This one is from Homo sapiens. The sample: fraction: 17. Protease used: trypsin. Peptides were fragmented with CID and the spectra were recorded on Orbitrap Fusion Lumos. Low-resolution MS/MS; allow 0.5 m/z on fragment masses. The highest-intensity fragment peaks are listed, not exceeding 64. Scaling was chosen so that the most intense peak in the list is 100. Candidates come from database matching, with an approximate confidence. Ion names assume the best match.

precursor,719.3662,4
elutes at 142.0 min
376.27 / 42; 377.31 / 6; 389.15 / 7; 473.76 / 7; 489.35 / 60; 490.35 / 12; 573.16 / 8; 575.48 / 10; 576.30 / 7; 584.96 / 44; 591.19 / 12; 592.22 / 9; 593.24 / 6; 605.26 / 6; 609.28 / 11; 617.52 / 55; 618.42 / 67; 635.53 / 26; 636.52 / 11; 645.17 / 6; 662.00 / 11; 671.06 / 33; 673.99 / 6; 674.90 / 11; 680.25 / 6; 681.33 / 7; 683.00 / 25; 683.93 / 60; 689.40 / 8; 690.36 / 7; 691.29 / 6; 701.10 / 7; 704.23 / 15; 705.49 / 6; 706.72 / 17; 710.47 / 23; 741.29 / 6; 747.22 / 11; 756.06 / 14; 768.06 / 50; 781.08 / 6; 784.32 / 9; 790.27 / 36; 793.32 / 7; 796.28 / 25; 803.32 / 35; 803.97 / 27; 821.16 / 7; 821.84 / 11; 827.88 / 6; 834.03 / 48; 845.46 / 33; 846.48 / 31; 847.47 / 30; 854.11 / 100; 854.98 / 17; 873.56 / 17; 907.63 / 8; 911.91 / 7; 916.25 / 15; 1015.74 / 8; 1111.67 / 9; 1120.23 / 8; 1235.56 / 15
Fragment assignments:
376.27 y1
489.35 y2
1111.67 y7
584.96 y8++
635.53 y9++
671.06 y10++
756.06 y12++
821.84 y13++
907.63 y15++
1015.74 y17++
689.40 b4
845.46 b6
683.00 b11++
768.06 b13++
803.32 b14++
854.11 b15++
1120.23 b20++
618.42 y3-H2O
705.49 y4-H2O
673.99 b11-H2O++
873.56 b16-H2O++
377.31 y1 M+1
490.35 y2 M+1
Call: (+229.16)-VSC(+57.02)LGVTDDGMAVATGSWDSFLK(+229.16)
How sure: 99%
Modified residues: a TMT 6/10/11-plex tag on the N-terminus, carbamidomethylation on C3 and a TMT 6/10/11-plex tag on K23; Chemical formula: C120[13C]8H202N28[15N]2O40S2; Calculated mass: 2873.4345 Da; Explained intensity: 50%; Bonds covered: 12 of 22; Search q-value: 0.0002; Measured neutral mass: 2873.436 Da